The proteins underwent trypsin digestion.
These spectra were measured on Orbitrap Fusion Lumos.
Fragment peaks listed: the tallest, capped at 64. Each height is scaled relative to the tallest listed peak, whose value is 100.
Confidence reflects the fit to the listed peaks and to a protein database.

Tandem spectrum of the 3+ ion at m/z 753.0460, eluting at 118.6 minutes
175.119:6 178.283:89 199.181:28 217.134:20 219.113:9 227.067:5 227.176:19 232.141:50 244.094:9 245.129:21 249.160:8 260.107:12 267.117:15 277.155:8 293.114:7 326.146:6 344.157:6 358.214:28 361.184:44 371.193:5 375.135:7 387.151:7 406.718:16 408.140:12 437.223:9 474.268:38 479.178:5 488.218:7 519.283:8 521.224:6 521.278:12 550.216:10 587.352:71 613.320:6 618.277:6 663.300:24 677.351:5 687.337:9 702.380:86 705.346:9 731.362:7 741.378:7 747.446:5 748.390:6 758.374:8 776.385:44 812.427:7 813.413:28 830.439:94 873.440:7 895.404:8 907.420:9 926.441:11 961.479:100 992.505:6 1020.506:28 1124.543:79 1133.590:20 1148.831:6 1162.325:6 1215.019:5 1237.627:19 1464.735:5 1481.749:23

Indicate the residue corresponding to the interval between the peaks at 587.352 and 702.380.
Gap 115.028: aspartate (D), residue mass 115.027.

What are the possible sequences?
LLYEDAAPFLYMQDLIEGR, probability 99%

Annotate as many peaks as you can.
175.119 is y_1; 232.141 is y_2; 361.184 is y_3; 474.268 is y_4; 587.352 is y_5; 702.380 is y_6; 830.439 is y_7; 961.479 is y_8; 1124.543 is y_9; 1237.627 is y_10; 1481.749 is y_12; 741.378 is y_12(2+); 227.176 is b_2; 519.283 is b_4; 705.346 is b_6; 776.385 is b_7; 873.440 is b_8; 1020.506 is b_9; 1133.590 is b_10; 344.157 is y_3-17; 813.413 is y_7-17; 406.718 is y_7-18(2+); 1464.735 is y_12-17; 687.337 is b_6-18; 758.374 is b_7-18; 199.181 is a_2; 677.351 is a_6; 748.390 is a_7; 992.505 is a_9; 217.134 is int. PF-28; 244.094 is int. QD; 245.129 is int. PF; 249.160 is int. LY-28; 260.107 is int. MQ; 277.155 is int. LY; 293.114 is int. YE; 358.214 is int. PFL; 375.135 is int. MQD; 387.151 is int. EDAA; 408.140 is int. YED; 479.178 is int. YEDA; 488.218 is int. MQDL; 521.224 is int. LYED; 521.278 is int. PFLY

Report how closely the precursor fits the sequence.
Error in ppm: +1.1 (calculated m/z 753.0452).

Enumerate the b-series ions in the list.
b2, b4, b6, b7, b8, b9 and b10.

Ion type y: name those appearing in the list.
y1, y2, y3, y4, y5, y6, y7, y8, y9, y10 and y12.

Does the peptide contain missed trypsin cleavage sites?
No.